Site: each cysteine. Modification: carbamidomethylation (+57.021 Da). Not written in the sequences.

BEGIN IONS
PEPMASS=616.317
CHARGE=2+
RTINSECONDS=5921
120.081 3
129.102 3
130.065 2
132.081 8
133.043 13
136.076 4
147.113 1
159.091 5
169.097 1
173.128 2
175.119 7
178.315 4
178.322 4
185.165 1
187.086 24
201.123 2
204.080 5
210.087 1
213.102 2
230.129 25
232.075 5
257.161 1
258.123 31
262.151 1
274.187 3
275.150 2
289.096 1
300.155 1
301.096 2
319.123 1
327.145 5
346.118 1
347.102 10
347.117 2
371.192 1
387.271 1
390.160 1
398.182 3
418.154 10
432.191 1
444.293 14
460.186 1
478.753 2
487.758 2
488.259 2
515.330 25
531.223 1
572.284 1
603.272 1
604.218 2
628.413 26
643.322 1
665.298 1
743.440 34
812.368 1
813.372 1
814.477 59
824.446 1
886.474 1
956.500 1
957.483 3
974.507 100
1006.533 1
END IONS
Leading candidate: AWCADIAGLVR - 0.99
Molecular formula: C54H86N16O15S; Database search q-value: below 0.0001; Order not shown by the fragments: A1-W2
Identified fragments: 175.12 [y1], 274.19 [y2], 387.27 [y3], 444.29 [y4], 515.33 [y5], 628.41 [y6], 743.44 [y7], 814.48 [y8], 974.51 [y9], 487.76 [y9^2], 258.12 [b2], 418.15 [b3], 604.22 [b5], 257.16 [y2-NH3], 956.50 [y9-H2O], 957.48 [y9-NH3], 478.75 [y9-H2O^2], 572.28 [y10-NH3^2], 230.13 [a2], 390.16 [a3], 204.08 [int. CA-CO], 232.08 [int. CA], 300.16 [int. ADI], 319.12 [int. WC-CO], 347.10 [int. CAD], 347.12 [int. WC], 371.19 [int. ADIA], 460.19 [int. CADI], 133.04 [immonium C(cam)], 159.09 [immonium W], 488.26 [y9^2+i]

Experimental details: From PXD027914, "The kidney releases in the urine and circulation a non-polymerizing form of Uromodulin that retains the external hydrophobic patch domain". Proteolytic enzyme: trypsin. Peptide fragmentation: HCD.